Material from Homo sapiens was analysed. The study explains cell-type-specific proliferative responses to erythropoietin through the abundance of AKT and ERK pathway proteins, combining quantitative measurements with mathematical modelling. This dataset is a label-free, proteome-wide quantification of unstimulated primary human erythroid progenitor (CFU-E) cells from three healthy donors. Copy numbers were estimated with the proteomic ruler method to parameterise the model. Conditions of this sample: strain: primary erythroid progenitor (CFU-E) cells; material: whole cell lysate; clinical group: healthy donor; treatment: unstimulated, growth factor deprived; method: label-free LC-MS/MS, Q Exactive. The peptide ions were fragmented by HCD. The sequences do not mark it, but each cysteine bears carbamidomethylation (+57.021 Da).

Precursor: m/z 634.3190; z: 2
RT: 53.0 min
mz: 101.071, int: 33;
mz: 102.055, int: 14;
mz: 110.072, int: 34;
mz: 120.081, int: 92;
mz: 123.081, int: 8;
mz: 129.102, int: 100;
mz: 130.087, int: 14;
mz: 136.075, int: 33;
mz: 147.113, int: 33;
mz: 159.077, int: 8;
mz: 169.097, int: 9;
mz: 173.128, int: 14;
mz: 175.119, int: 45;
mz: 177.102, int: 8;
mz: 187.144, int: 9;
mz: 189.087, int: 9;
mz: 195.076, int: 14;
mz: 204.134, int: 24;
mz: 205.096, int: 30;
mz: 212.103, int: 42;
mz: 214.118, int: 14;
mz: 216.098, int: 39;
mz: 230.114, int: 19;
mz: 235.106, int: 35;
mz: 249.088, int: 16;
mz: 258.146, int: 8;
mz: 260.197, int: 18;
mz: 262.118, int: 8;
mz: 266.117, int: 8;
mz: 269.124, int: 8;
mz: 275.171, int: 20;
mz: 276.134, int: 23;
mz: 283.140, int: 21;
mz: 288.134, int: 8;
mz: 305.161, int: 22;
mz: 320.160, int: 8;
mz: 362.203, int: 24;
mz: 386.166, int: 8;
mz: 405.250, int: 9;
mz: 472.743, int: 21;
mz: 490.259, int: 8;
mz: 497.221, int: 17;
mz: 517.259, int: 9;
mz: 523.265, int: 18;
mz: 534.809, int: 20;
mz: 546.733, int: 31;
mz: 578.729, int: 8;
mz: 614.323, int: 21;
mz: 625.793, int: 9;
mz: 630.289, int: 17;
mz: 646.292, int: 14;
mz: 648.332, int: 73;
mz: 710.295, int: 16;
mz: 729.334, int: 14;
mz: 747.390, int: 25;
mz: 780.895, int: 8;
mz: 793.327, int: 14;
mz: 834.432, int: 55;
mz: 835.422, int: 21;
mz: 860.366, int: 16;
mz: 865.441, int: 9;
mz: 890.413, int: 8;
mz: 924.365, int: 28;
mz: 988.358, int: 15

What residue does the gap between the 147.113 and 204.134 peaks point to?
Subtraction gives 57.021, which matches the residue mass of glycine (G) (57.021).

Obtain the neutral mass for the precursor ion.
1266.623 Da, the result of (m/z minus 1.00728) times 2.

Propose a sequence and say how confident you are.
#1 FGTQSVGTQSAGK, 0.99

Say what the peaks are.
{"101.071": "Q immonium", "120.081": "F immonium", "129.102": "y1-H2O", "130.087": "y1-NH3", "147.113": "y1", "177.102": "a2", "204.134": "y2", "205.096": "b2", "216.098": "int(SAG)", "258.146": "y3-NH3", "275.171": "y3", "288.134": "b3-H2O", "362.203": "y4", "472.743": "y10-H2O++", "490.259": "y5", "523.265": "y11-H2O++", "648.332": "y7", "747.390": "y8", "834.432": "y9"}

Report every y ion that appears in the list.
y1, y2, y3, y4, y5, y7, y8 and y9.

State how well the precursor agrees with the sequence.
Since the calculated m/z is 634.3175, the error works out to +2.4 ppm.